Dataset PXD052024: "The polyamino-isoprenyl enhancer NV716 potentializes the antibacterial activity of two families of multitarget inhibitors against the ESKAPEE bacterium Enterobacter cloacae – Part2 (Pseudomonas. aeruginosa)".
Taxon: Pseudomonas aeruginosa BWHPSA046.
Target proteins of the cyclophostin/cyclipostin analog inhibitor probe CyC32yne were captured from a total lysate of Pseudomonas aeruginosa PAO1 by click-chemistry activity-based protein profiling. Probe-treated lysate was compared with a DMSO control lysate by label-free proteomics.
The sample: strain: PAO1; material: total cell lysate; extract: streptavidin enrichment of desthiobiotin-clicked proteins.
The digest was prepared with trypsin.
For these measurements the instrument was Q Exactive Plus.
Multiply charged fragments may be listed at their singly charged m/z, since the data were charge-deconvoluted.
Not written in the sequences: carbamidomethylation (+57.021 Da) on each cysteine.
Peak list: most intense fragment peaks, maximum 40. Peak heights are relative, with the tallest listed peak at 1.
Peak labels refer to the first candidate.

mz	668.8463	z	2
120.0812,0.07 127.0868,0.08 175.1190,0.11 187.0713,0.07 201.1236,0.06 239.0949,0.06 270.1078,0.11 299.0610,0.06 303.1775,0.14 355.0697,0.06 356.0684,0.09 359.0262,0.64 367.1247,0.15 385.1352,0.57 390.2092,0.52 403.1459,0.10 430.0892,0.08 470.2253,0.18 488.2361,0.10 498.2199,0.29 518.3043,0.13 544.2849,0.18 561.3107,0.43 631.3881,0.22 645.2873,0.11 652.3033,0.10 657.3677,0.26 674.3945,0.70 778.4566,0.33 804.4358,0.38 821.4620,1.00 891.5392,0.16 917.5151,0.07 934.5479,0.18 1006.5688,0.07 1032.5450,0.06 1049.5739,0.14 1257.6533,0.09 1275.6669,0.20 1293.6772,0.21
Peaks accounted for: 175.1190 [y1]; 303.1775 [y3]; 390.2092 [y4]; 561.3107 [y5]; 674.3945 [y6]; 821.4620 [y7]; 934.5479 [y8]; 1049.5739 [y9]; 187.0713 [b2]; 403.1459 [b4]; 544.2849 [y5-17]; 657.3677 [y6-17]; 804.4358 [y7-17]; 917.5151 [y8-17]; 1032.5450 [y9-17]; 270.1078 [b3-18]; 385.1352 [b4-18]; 498.2199 [b5-18]; 645.2873 [b6-18]; 120.0812 [immonium F]
Candidate sequences:
#1 EGTDLFLK[+43.0058]SGAR 90%
Modified residues: carbamylation on K8
Calculated monoisotopic mass: 1335.6783 Da
Precursor error: -0.2 ppm
Share of listed intensity explained: 64%
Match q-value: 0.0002
Order not shown by the fragments: E1-G2, G10-A11